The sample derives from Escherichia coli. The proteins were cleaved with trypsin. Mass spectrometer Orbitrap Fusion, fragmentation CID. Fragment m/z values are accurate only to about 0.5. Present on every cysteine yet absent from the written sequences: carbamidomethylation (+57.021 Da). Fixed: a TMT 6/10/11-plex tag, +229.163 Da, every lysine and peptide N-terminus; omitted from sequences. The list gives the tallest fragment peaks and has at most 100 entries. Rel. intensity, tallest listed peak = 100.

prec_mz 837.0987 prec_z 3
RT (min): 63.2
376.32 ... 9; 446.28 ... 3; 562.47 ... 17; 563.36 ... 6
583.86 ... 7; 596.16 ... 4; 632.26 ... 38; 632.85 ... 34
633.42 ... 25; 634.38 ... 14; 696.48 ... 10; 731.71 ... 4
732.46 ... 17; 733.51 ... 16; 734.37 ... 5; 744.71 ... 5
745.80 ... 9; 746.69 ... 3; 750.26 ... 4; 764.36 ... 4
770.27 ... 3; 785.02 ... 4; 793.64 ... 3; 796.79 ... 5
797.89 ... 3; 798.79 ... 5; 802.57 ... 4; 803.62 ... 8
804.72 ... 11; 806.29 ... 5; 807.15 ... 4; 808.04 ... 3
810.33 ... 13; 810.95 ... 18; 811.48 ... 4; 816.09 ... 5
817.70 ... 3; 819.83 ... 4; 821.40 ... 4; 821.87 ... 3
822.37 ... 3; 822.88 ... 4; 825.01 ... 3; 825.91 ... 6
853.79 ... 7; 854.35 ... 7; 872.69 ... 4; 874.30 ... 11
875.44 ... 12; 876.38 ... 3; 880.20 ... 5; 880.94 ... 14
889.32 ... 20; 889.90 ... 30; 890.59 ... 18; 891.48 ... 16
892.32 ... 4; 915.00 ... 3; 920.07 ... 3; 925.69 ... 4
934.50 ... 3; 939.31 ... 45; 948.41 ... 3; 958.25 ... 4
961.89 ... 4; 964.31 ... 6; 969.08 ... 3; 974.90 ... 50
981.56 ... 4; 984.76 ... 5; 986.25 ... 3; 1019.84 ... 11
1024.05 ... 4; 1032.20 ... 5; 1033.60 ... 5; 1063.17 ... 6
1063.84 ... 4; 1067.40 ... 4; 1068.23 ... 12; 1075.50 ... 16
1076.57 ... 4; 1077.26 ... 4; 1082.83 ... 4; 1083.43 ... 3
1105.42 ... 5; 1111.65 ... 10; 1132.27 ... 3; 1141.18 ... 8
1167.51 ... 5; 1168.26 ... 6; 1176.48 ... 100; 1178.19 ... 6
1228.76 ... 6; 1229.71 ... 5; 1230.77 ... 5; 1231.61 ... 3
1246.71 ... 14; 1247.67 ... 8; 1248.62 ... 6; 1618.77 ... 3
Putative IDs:
1. MSTWRPCDQVESAVAWK, probability 0.99
PTMs: only the fixed ones
Precursor error: +3.3 ppm
Share of listed intensity explained: 37%
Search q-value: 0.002
Organism: Escherichia coli
Measured neutral mass: 2508.274 Da
Residues whose order the peaks leave open: S2-R5, P6-D8
Ion assignments: 376.32 (y1) | 562.47 (y2) | 563.36 (y2 iso1) | 632.26 (b8 2+) | 633.42 (y3) | 696.48 (b9 2+) | 732.46 (y4) | 745.80 (b10 2+) | 803.62 (y5) | 810.33 (b11 2+ or y12 2+) | 889.90 (b13 2+) | 890.59 (y6) | 939.31 (b14 2+) | 974.90 (b15 2+) | 1075.50 (y16 2+) | 1228.76 (y9-H2O) | 1246.71 (y9) | 1247.67 (y9 iso1) | 1618.77 (y12)